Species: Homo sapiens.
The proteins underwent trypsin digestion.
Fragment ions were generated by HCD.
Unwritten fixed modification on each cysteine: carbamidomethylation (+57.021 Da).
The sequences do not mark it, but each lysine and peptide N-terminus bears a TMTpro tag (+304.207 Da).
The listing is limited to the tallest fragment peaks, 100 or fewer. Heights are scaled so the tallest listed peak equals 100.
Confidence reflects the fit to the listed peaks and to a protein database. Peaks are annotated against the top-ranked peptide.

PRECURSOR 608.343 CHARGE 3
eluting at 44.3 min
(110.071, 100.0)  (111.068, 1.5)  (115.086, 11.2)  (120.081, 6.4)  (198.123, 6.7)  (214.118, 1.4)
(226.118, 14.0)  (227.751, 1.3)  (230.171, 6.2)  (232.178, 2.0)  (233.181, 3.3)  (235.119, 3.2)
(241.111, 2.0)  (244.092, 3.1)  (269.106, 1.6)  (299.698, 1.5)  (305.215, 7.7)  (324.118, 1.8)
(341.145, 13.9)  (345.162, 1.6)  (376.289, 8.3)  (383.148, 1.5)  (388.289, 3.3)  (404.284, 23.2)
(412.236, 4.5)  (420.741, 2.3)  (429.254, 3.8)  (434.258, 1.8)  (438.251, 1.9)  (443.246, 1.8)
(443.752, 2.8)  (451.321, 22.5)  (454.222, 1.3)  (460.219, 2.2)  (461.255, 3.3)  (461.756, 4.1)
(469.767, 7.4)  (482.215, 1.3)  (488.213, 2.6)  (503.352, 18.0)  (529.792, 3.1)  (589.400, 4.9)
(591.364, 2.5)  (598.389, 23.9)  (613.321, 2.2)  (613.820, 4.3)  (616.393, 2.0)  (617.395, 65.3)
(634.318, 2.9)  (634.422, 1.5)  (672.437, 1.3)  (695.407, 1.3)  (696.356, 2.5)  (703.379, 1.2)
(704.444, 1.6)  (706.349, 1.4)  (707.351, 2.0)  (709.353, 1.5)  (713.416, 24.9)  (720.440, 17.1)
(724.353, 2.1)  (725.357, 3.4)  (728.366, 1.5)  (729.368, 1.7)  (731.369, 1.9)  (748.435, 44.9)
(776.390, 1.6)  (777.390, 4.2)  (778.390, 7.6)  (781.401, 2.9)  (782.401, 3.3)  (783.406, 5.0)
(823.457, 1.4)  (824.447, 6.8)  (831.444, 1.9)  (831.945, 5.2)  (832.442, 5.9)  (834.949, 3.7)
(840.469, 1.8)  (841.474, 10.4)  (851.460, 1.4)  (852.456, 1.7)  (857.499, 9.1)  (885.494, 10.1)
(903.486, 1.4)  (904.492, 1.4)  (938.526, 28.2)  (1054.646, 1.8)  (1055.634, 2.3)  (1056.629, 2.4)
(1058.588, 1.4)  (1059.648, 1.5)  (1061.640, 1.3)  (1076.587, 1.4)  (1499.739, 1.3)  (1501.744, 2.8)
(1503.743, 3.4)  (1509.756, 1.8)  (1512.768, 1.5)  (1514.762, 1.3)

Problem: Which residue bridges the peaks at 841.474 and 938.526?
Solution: That is a gap of 97.052, so it matches proline (P) (residue mass 97.053).

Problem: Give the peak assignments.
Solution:
m/z 451.32: y1 +K
m/z 598.39: y2 +F
m/z 299.70: y2++
m/z 713.42: y3 +D
m/z 841.47: y4 +Q
m/z 938.53: y5 +P
m/z 469.77: y5++
m/z 404.28: b1 +V
m/z 503.35: b2 +V
m/z 617.40: b3 +N
m/z 748.44: b4 +M
m/z 885.49: b5 +H
m/z 443.25: b5++
m/z 613.32: b8++ +PQD
m/z 695.41: y3-H2O
m/z 823.46: y4-H2O
m/z 824.45: y4-NH3
m/z 412.24: y4-H2O++
m/z 461.26: y5-NH3++
m/z 376.29: a1
m/z 589.40: a3
m/z 720.44: a4
m/z 857.50: a5
m/z 198.12: internal-PQ-CO
m/z 214.12: internal-VN
m/z 226.12: internal-PQ
m/z 235.12: internal-HP
m/z 241.11: internal-MH-CO
m/z 244.09: internal-QD
m/z 269.11: internal-MH
m/z 341.15: internal-PQD
m/z 345.16: internal-VNM
m/z 383.15: internal-NMH
m/z 482.22: internal-VNMH
m/z 488.21: internal-PQDF
m/z 110.07: imm. H
m/z 120.08: imm. F
m/z 305.22: tag ion

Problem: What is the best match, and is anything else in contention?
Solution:
1) VVNMHPQDFK	confident

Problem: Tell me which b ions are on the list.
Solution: b1, b2, b3, b4, b5 and b8.

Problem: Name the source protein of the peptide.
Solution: Dimethyladenosine transferase 2, mitochondrial (TFB2M, Q9H5Q4), residues 362 to 371.